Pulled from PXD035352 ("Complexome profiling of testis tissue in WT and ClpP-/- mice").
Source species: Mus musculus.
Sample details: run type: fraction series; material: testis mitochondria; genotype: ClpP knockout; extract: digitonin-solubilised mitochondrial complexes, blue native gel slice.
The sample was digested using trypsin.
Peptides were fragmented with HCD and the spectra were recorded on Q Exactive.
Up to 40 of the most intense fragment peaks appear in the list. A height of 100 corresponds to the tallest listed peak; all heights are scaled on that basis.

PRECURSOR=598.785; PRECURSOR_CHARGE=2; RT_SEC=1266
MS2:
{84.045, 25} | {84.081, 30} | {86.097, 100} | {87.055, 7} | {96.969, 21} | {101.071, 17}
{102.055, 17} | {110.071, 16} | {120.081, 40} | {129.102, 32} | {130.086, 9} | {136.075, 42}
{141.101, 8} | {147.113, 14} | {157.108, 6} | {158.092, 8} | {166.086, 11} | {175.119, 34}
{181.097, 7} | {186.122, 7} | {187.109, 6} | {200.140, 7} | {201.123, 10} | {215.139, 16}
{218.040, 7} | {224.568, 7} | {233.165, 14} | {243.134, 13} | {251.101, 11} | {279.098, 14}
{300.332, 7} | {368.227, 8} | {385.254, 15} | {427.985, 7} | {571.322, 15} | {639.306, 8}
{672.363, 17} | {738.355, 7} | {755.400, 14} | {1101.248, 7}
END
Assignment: YDVM(+15.99)TGEPIR
Reliability: 99%
Other candidates: none close
Molecular formula: C51H81N13O18S; Protein match: Long-chain fatty acid transport protein 3 (Slc27a3, O88561); Residues: 446-455
Fragment matches: imm E-H2O (84.045), imm L/I (86.097), imm E (102.055), imm Y (136.075), y1-H2O (157.108), y1-NH3 (158.092), y1 (175.119), a2 (251.101), b2 (279.098), y3-NH3 (368.227), y3 (385.254), y5 (571.322), y6 (672.363), y7-CH4SO (755.400)